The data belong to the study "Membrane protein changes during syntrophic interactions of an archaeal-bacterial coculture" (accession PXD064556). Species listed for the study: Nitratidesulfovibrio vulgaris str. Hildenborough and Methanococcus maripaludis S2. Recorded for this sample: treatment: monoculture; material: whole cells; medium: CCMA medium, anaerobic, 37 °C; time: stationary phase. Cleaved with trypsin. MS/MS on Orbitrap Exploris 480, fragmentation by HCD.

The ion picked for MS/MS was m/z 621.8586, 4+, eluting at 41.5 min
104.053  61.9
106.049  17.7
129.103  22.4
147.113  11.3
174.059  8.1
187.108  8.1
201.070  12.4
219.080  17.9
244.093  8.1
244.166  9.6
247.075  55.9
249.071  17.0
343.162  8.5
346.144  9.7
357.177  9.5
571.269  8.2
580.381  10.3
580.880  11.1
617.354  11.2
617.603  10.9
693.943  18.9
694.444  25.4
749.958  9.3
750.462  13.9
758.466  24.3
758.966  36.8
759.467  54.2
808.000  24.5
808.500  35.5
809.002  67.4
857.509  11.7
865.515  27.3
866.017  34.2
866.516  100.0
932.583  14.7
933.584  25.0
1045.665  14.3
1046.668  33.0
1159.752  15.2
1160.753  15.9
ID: ELKELKEELGNIFDVEKIIPK
Confidence: 0.60
Other contenders: none of these (confidence 0.40)
Neutral mass: 2483.405 Da
Peak labels:
147.11	y1
244.17	y2
129.10	y1-H2O
617.35	prec-H2O(4+)
617.60	prec-NH3(4+)